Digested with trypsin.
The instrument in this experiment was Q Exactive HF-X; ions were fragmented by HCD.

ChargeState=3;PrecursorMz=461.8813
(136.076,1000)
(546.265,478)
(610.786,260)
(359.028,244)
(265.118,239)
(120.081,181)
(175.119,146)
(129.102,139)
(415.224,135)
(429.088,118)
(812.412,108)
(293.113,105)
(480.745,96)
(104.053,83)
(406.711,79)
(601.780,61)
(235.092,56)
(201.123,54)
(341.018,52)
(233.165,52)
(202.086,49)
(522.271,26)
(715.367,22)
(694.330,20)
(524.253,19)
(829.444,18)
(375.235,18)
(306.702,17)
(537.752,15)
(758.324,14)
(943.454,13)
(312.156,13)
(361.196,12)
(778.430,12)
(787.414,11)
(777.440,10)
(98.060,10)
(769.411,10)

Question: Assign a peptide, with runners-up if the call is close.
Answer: YEMMPNRTWR
Estimated confidence: 99%
Not ruled out: nothing close

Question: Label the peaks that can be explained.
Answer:
136.076 → imm(Y)
546.265 → y8²⁺
610.786 → y9²⁺
265.118 → a2
175.119 → y1
415.224 → y6²⁺
812.412 → y6-NH3
293.113 → b2
480.745 → y7²⁺
104.053 → imm(M)
406.711 → y6-NH3²⁺
601.780 → y9-H2O²⁺
715.367 → y5-NH3
829.444 → y6
537.752 → y8-NH3²⁺
943.454 → y7-NH3
361.196 → y2

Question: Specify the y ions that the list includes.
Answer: y1, y2, y6, y7, y8 and y9.

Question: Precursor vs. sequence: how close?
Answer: The calculated m/z comes out at 461.8814, for an error of -0.2 ppm.